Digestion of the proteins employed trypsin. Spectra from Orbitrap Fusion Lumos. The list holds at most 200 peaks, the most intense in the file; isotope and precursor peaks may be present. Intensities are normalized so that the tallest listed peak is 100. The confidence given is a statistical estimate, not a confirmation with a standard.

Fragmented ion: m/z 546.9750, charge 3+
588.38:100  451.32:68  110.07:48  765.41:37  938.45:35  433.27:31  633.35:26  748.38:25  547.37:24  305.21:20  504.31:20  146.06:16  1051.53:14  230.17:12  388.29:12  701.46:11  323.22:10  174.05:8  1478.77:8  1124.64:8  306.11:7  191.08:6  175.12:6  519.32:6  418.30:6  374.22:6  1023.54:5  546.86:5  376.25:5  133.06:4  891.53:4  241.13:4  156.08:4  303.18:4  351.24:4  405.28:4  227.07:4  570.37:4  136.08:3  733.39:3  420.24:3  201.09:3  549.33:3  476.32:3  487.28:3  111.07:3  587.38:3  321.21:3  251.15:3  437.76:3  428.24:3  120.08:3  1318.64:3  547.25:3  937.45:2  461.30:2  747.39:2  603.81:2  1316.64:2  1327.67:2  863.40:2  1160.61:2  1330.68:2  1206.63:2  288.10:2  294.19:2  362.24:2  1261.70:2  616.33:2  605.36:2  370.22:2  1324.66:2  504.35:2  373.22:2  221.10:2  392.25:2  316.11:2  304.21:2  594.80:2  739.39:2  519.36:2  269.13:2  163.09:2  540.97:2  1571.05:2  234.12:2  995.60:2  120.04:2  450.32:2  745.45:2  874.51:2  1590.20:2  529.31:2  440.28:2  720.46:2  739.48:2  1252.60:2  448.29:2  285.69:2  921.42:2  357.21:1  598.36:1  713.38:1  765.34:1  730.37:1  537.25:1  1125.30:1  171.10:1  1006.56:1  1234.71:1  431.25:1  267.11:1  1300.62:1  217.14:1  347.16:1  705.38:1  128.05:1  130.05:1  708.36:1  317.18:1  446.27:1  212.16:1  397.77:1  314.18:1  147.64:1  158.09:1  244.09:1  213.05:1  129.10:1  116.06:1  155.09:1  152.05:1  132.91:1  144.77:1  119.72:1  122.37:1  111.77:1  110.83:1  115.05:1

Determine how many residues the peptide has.
It has 8 residues.

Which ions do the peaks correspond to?
451.32 [y1 +K(tmtpro)]; 588.38 [y2 +H]; 701.46 [y3 +L]; 351.24 [y3^2]; 891.53 [y4 +W(kyn)]; 446.27 [y4^2]; 1006.56 [y5 +D]; 1206.63 [y7 +AE]; 433.27 [b1 +(tmtpro)-Q]; 504.31 [b2 +A]; 633.35 [b3 +E]; 748.38 [b4 +D]; 938.45 [b5 +W(kyn)]; 1051.53 [b6 +L]; 594.80 [b7^2 +H]; 570.37 [y2-H2O]; 874.51 [y4-NH3]; 437.76 [y4-NH3^2]; 487.28 [b2-NH3]; 616.33 [b3-NH3]; 730.37 [b4-H2O]; 921.42 [b5-NH3]; 405.28 [a1]; 476.32 [a2]; 605.36 [a3]; 1023.54 [a6]; 540.97 [parent-H2O^3]; 201.09 [AE internal]; 251.15 [LH internal]; 306.11 [DW(kyn) internal]; 316.11 [AED internal]; 110.07 [H immonium]; 305.21 [intact tag]; 111.07 [H immonium iso1]

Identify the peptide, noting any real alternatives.
1. (tmtpro)-QAEDW(kyn)LHK(tmtpro) (fairly confident, 90%)

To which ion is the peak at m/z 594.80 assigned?
Peak m/z 594.80 -> b7^2: the first 7 residues (QAEDWLH), charge 2+.

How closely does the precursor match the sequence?
We calculate m/z 546.9747, so the error is +0.6 ppm.